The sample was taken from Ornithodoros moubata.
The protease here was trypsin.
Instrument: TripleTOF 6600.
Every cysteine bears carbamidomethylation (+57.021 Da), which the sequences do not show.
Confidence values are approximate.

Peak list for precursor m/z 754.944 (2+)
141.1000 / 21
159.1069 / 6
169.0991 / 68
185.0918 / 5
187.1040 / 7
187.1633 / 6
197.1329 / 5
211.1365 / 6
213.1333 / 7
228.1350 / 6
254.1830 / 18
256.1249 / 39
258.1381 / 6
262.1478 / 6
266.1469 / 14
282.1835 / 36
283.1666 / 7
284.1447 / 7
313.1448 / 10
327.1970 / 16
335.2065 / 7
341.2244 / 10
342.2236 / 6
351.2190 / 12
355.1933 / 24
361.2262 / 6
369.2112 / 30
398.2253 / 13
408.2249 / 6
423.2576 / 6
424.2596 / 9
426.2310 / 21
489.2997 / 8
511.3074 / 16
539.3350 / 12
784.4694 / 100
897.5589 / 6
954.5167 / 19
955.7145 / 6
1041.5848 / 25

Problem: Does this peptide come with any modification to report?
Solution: Modifications to report: none.

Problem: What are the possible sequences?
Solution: VSPAISGLPVVQVSR (99%)

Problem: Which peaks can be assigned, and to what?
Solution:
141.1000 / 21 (?)
159.1069 / 6 (a2)
169.0991 / 68 (b2-18)
185.0918 / 5 (int. SP)
187.1040 / 7 (b2)
187.1633 / 6 (?)
197.1329 / 5 (?)
211.1365 / 6 (?)
213.1333 / 7 (?)
228.1350 / 6 (int. VQ)
254.1830 / 18 (?)
256.1249 / 39 (int. SPA)
258.1381 / 6 (int. ISG)
262.1478 / 6 (y2)
266.1469 / 14 (b3-18)
282.1835 / 36 (?)
283.1666 / 7 (?)
284.1447 / 7 (?)
313.1448 / 10 (?)
327.1970 / 16 (a4)
335.2065 / 7 (?)
341.2244 / 10 (?)
342.2236 / 6 (?)
351.2190 / 12 (?)
355.1933 / 24 (b4)
361.2262 / 6 (y3)
369.2112 / 30 (int. SPAI)
398.2253 / 13 (?)
408.2249 / 6 (?)
423.2576 / 6 (?)
424.2596 / 9 (?)
426.2310 / 21 (int. PAISG)
489.2997 / 8 (?)
511.3074 / 16 (?)
539.3350 / 12 (?)
784.4694 / 100 (y7)
897.5589 / 6 (y8)
954.5167 / 19 (?)
955.7145 / 6 (?)
1041.5848 / 25 (y10)

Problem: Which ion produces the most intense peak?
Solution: The ion at m/z 784.4694 is y7, corresponding to the last 7 residues (PVVQVSR), charge 1+.

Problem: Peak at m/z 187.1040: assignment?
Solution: Ion: b2. m/z: 187.1040. Corresponds to the first 2 residues (VS), charge 1+.